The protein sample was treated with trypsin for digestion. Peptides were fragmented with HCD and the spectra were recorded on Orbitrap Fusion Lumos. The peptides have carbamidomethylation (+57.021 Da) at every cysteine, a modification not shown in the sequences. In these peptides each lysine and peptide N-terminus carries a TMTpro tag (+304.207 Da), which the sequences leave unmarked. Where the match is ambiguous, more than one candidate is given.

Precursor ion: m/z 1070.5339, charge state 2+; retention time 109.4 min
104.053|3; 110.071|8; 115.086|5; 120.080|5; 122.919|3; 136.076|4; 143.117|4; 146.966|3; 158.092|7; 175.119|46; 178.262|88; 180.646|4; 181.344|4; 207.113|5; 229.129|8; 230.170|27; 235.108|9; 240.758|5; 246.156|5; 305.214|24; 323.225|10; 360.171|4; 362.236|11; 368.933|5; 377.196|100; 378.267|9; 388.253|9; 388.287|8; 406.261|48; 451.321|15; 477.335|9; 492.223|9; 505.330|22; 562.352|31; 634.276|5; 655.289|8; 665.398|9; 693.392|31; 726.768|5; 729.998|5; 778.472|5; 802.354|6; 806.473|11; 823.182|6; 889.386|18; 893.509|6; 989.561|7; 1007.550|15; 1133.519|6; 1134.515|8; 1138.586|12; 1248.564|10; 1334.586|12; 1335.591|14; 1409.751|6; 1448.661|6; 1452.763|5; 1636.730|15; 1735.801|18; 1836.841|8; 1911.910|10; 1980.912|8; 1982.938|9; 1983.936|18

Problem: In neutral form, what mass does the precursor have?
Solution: 2139.053 Da, found by subtracting 1.00728 from the m/z and multiplying the difference by 2.

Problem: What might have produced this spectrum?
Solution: TVGMLSNMISFYDMAR (confidence 99%)

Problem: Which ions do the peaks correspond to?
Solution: y3 at 377.196 | b1 at 406.261 | y1 at 175.119 | b3 at 562.352 | b4 at 693.392 | tag ion at 305.214 | b2 at 505.330 | y7 at 889.386 | b7 at 1007.550 | y11 iso1 at 1335.591 | b8 at 1138.586 | y11 at 1334.586 | b5 at 806.473 | a4 at 665.398 | a1 at 378.267 | a2 at 477.335 | y4 at 492.223 | int SF at 235.108 | y5 at 655.289 | y2-NH3 at 229.129 | y1-NH3 at 158.092 | y6 at 802.354 | b6 at 893.509 | y9 at 1133.519 | F immonium at 120.080 | int SF-CO at 207.113 | y2 at 246.156 | y3-NH3 at 360.171 | Y immonium at 136.076 | M immonium at 104.053

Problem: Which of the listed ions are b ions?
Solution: b1, b2, b3, b4, b5, b6, b7 and b8.